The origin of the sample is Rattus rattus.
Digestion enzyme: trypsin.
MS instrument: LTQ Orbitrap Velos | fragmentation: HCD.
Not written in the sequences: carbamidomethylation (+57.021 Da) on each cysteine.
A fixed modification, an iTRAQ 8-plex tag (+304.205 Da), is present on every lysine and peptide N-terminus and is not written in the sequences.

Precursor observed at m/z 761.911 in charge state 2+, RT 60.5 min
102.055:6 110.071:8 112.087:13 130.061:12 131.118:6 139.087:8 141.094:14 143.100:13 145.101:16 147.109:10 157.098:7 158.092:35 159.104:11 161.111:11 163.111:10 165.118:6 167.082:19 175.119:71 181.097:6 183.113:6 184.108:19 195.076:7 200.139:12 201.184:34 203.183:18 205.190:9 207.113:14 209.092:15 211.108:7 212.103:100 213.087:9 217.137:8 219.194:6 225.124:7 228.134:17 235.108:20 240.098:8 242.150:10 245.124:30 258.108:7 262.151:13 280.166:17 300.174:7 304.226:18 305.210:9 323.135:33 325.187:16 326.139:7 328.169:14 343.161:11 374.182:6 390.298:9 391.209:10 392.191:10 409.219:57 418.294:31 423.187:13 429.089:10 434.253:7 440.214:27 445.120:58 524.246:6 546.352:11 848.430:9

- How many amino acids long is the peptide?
  Peptide length = 10 residues.

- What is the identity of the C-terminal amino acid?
  R (arginine).

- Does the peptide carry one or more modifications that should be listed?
  No modification to report.

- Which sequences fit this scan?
  - LQEPNLDFSR, confident

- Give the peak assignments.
  E immonium = 102.055 | R-17 immonium = 112.087 | y1-17 = 158.092 | y1 = 175.119 | y2-17 = 245.124 | y2 = 262.151 | whole tag = 305.210 | int PNL = 325.187 | int NLD = 343.161 | a1 = 390.298 | y3-18 = 391.209 | y3-17 = 392.191 | y3 = 409.219 | b1 = 418.294 | int PNLD = 440.214 | y4 = 524.246 | b2 = 546.352 | y7 = 848.430

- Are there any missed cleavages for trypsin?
  None were missed.